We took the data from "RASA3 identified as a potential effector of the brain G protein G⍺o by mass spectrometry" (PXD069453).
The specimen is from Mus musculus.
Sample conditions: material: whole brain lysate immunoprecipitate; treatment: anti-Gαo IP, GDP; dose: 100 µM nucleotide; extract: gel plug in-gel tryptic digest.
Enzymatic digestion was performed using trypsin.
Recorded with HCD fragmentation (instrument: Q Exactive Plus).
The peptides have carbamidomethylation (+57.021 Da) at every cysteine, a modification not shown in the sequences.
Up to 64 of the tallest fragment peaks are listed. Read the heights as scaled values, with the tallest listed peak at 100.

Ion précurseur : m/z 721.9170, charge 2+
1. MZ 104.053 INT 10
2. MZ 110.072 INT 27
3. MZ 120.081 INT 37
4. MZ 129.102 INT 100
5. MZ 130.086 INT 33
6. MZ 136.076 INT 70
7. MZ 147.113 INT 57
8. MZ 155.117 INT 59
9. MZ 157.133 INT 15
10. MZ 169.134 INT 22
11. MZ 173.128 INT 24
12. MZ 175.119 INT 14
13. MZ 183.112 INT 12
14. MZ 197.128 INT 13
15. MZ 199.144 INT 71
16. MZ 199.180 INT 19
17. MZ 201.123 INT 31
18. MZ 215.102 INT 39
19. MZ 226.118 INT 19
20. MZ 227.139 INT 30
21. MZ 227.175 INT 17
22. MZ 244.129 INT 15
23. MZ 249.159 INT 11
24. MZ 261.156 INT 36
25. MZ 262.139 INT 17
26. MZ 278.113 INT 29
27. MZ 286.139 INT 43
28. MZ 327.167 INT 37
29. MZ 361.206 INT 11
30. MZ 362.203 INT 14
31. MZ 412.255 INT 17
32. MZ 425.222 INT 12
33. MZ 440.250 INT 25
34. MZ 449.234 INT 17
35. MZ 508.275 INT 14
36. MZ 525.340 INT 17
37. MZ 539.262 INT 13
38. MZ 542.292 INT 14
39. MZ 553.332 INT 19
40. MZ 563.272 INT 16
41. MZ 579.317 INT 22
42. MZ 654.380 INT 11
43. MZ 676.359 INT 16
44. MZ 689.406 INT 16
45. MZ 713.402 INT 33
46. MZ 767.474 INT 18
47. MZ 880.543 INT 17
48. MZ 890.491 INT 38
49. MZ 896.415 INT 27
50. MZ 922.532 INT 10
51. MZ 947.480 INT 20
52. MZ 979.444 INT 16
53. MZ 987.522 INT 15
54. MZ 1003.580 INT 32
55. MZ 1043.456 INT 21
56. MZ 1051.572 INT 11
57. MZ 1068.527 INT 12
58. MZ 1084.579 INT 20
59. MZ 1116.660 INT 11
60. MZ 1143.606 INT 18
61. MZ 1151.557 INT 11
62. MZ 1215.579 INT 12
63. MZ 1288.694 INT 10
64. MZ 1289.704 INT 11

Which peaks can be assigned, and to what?
129.102 -> y1-H2O; 155.117 -> b1; 147.113 -> y1; 286.139 -> GDI internal; 890.491 -> y8; 327.167 -> b3; 261.156 -> y2; 713.402 -> prec-NH3^2; 130.086 -> y1-NH3; 1003.580 -> y9; 440.250 -> b4; 553.332 -> b5; 767.474 -> b7; 880.543 -> b8; 412.255 -> a4; 449.234 -> y4; 525.340 -> a5; 563.272 -> y5; 676.359 -> y6; 244.129 -> y2-NH3; 362.203 -> y3; 654.380 -> b6; 1289.704 -> y12 M+1; 1116.660 -> y10; 1288.694 -> y12

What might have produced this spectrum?
(+26)-KGDILTLLNSTNK [90%]

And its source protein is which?
Spectrin alpha chain, non-erythrocytic 1 (Sptan1, P16546), residues 990 to 1002.

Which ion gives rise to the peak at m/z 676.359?
The signal at m/z 676.359 corresponds to y6, namely the last 6 residues (LNSTNK), charge 1+.